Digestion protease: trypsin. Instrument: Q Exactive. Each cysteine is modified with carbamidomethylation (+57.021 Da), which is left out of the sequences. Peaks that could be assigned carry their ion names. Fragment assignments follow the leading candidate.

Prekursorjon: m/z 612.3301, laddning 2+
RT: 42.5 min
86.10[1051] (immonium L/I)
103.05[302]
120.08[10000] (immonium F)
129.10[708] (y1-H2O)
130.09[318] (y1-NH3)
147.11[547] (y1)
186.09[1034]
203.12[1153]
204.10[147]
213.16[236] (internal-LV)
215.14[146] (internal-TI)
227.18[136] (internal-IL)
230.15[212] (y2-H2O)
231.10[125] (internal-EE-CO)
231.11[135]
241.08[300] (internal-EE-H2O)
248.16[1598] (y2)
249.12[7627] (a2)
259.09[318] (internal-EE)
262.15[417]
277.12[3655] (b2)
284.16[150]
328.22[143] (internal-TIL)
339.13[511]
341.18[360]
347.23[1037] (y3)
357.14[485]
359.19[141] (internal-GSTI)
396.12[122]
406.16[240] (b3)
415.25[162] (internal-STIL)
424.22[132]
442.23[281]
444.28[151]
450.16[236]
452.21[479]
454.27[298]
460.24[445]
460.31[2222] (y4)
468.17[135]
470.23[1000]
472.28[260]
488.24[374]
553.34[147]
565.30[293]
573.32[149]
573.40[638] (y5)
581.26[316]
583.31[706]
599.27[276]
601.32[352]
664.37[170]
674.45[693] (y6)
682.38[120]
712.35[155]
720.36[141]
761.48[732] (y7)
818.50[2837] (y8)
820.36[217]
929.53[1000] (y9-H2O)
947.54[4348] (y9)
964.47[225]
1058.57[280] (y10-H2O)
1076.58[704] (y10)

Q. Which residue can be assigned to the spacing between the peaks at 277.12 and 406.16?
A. The match is glutamate (E): gap 129.04, residue mass 129.04.

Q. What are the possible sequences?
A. FEEGSTILVTK
Match confidence: high, 99%

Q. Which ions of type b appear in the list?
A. b2 and b3.

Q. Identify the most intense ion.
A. What appears at m/z 120.08 is immonium F, namely the immonium ion of phenylalanine.

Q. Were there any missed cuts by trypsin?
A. Missed cleavages: none.